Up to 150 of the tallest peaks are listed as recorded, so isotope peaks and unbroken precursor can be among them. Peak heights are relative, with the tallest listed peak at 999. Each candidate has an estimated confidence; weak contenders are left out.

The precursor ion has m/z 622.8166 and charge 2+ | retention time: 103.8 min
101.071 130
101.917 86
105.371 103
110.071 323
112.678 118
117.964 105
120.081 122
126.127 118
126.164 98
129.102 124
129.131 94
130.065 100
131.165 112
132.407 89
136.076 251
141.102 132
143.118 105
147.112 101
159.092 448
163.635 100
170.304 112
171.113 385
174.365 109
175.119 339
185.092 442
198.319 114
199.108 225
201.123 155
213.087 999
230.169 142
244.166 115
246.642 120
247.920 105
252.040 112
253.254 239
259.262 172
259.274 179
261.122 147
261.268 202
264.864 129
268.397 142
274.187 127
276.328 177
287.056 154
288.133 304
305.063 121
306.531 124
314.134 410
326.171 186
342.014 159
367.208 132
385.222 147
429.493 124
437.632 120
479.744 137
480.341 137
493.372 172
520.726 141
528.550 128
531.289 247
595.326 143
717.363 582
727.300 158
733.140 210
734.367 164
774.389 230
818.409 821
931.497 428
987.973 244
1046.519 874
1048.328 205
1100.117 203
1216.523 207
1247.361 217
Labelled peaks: 175.119 y1; 274.187 y2; 531.289 y4; 717.363 y5; 818.409 y6; 931.497 y7; 1046.519 y8; 199.108 b2; 314.134 b3; 385.222 y3-NH3; 171.113 a2; 326.171 int. PDL; 101.071 imm Q; 159.092 imm W
Sequence: TPDLTWEQVR, 0.99
PTMs: none; Theoretical neutral mass: 1243.6197 Da; Cleavages seen: 7 of 9; Source protein: Adenosylhomocysteinase (MGAL_10B038663, A0A8B6G4Q1); Organism: Mytilus galloprovincialis; Neutral mass: 1243.619 Da; Order taken from the database: T1-P2, E7-Q8

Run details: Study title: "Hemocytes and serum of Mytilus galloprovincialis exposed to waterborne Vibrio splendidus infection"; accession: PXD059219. The origin of the sample is Mytilus galloprovincialis. Experimental condition: run type: fraction series; material: hemocytes; tmt mix: 5 control and 5 Vibrio splendidus infected pools; fraction: high pH fraction 1. The digest was prepared with trypsin. Spectrometer: LTQ Orbitrap Elite.